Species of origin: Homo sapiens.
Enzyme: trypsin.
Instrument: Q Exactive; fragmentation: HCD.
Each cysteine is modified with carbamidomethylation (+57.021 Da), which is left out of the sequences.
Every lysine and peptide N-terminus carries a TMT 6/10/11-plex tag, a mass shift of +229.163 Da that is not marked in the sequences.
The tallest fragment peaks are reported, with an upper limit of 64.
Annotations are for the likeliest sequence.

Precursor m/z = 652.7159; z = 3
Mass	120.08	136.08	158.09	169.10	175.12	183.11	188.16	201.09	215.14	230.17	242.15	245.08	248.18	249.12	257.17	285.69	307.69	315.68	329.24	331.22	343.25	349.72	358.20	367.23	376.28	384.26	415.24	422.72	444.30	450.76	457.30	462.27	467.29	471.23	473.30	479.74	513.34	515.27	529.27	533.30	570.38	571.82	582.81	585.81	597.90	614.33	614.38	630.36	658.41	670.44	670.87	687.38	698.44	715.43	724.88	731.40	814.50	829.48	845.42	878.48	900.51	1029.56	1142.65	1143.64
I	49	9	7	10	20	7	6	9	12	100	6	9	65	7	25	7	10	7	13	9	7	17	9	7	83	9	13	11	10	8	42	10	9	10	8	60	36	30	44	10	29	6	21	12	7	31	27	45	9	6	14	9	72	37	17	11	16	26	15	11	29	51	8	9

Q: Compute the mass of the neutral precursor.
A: The value is 1955.126 Da, the product of (m/z − 1.00728) and 3.

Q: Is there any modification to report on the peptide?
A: No, nothing to report.

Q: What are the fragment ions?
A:
* 376.28 = y1
* 513.34 = y2
* 257.17 = y2++
* 614.38 = y3
* 307.69 = y3++
* 715.43 = y4
* 814.50 = y5
* 329.24 = b1
* 457.30 = b2
* 570.38 = b3
* 698.44 = b4
* 829.48 = b5
* 900.51 = b6
* 1029.56 = b7
* 1142.65 = b8
* 670.44 = a4
* 230.17 = cleaved tag
* 1143.64 = b8 M+1

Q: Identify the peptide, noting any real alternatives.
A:
* VQLQMAELVTTHK [99%]

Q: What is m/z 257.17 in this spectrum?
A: Assignment for m/z 257.17: y2++, i.e. the last 2 residues (HK), charge 2+.

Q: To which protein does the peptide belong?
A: Rab GTPase-binding effector protein 2 (RABEP2, Q9H5N1), residues 359 to 371.

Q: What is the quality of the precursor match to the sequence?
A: The calculated m/z comes out at 652.7166, for an error of -1.1 ppm.